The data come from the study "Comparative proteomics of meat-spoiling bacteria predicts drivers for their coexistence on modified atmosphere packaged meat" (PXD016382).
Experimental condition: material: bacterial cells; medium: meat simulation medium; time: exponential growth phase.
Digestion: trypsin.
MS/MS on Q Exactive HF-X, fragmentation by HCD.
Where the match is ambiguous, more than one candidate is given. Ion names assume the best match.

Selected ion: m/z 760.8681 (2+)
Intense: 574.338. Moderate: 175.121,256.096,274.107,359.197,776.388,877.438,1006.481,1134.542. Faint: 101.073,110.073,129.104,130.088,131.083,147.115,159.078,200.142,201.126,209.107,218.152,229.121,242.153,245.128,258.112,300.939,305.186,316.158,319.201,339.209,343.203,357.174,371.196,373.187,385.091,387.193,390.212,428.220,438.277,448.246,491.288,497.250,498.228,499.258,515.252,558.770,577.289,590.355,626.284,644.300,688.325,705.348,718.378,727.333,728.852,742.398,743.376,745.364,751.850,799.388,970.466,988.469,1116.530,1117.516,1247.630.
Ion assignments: 274.107 -> b3; 1006.481 -> y9; 877.438 -> y8; 1134.542 -> y10; 256.096 -> b3-H2O; 776.388 -> y7; 359.197 -> a4; 387.193 -> b4; 1117.516 -> y10-NH3; 258.112 -> internal-QE; 705.348 -> y6; 577.289 -> y5; 319.201 -> y3; 242.153 -> internal-LQ; 201.126 -> y2-NH3; 448.246 -> y4; 988.469 -> y9-H2O; 147.115 -> y1; 558.770 -> y10-H2O^2; 515.252 -> b5; 218.152 -> y2; 129.104 -> y1-H2O; 229.121 -> internal-DL; 101.073 -> Q immonium; 644.300 -> b6; 371.196 -> internal-LQE; 688.325 -> y6-NH3; 159.078 -> b2; 1247.630 -> y11; 727.333 -> b7-H2O; 1116.530 -> y10-H2O; 200.142 -> y2-H2O; 626.284 -> b6-H2O; 498.228 -> b5-NH3; 131.083 -> a2; 130.088 -> y1-NH3
Possible identities:
1. ASDLQETAQEETAK	0.99
Modified residues: none; Formula: C61H101N17O28; Mass error: +14.1 ppm; Observed mass: 1519.722 Da; Residues whose order the peaks leave open: A1-S2